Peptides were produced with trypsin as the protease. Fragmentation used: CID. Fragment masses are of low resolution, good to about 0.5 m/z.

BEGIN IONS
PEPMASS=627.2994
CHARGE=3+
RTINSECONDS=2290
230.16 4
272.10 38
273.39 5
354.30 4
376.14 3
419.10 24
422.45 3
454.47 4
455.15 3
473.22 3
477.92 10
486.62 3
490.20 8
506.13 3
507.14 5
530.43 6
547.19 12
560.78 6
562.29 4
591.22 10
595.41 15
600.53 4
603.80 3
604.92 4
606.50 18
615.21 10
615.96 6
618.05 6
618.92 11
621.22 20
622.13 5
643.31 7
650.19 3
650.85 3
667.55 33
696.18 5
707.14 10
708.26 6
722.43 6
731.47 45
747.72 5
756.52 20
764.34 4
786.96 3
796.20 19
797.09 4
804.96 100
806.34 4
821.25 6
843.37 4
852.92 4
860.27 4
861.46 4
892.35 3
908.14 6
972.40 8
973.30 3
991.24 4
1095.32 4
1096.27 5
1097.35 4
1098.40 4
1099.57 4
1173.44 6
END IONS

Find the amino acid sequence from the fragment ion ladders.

A neutral mass of 1878.876 Da follows from the precursor at m/z 627.2994 with charge 3+.

Series: y; read from: C-terminus; start: water plus a proton (19.018):
y2 272.10: +253.08 = possibly P + R
y3 419.10: +147.00 = a mass that would fit F, or M(+15.99)
y4 490.20: +71.10 = A
y5 547.19: +56.99 = G
y6 707.14: +159.95 = C(+57.02)
y7 821.25: +114.11 = N
Subtract the last y ion from the whole peptide (MH+): 1058.63 = an open gap

We read the b series from the N-terminus, starting from a proton (1.007):
b(n) 643.31: +642.30 = an open gap
b(n) 756.52: +113.21 = L/I
b(n) 843.37: +86.85 = S
b(n) 972.40: +129.03 = E
b(n) 1173.44: +201.04 = possibly N + S

The complement of y 821.25 lies 87.24 from b 972.40: S

These steps get as far as (642.30 Da)LSESNC(+57.02)GA(147.00 Da)(253.08 Da), leaving the gaps open. Each L may be isoleucine.

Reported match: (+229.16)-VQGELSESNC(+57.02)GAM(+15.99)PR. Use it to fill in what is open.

- (+229.16)-VQGE: calculated 642.354, observed 642.30
- M(+15.99): calculated 147.035, observed 147.00
- PR: calculated 253.154, observed 253.08
Whole peptide: calculated 1878.877 Da, measured 1878.876.

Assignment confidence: 99%
Peaks accounted for: [(272.10, "y2"), (419.10, "y3"), (477.92, "b7-18^2+"), (490.20, "y4"), (547.19, "y5"), (615.21, "a4"), (618.92, "y11^2+"), (621.22, "precursor-18^3+"), (643.31, "b4"), (667.55, "b10^2+"), (707.14, "y6"), (708.26, "y6 isotope"), (731.47, "b12^2+"), (756.52, "b5"), (796.20, "b13-18^2+ or b13-17^2+"), (804.96, "b13^2+"), (821.25, "y7"), (843.37, "b6"), (972.40, "b7"), (973.30, "b7 isotope"), (1173.44, "b9")]